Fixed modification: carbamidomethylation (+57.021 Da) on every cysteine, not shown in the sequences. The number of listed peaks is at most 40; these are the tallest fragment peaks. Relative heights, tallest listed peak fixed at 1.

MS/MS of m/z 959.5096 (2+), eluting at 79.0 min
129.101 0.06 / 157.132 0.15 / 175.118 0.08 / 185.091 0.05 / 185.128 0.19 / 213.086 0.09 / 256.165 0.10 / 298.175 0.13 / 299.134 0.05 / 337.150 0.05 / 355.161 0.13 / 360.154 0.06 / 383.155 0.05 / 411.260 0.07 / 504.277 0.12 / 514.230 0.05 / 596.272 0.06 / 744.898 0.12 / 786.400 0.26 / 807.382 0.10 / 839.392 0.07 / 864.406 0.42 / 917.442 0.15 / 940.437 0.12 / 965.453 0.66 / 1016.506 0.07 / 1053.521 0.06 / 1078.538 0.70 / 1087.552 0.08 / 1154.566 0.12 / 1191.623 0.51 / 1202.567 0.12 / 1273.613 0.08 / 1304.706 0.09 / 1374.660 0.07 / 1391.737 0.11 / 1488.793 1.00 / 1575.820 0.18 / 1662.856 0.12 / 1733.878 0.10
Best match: AIASSPSLLLTGSTDESIR, near certain, 99%
Molecular formula: C81H140N22O31 | Calculated mass: 1917.0055 Da | Error: -0.4 ppm | Cleavages seen: 13 of 18 | Taxon: Toxoplasma gondii | Order taken from the database: A1-I2, S13-D15, E16-I18
Matched peaks: 1488.793 is y14, 1078.538 is y10, 965.453 is y9, 1191.623 is y11, 864.406 is y8, 185.128 is b2, 1575.820 is y15, 157.132 is a2, 298.175 is PSL internal, 504.277 is y4, 1662.856 is y16, 744.898 is y14++, 1391.737 is y13, 807.382 is y7, 1733.878 is y17, 256.165 is b3, 1304.706 is y12, 175.118 is y1, 411.260 is PSLL internal, 185.091 is SP internal

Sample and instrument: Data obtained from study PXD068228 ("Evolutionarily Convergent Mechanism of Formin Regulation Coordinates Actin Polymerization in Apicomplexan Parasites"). The biological source of the sample is Toxoplasma gondii ME49. Recorded for this sample: strain: ME49; extract: in-gel tryptic digest. Protease for the digest: trypsin. The spectra were recorded on Orbitrap Eclipse.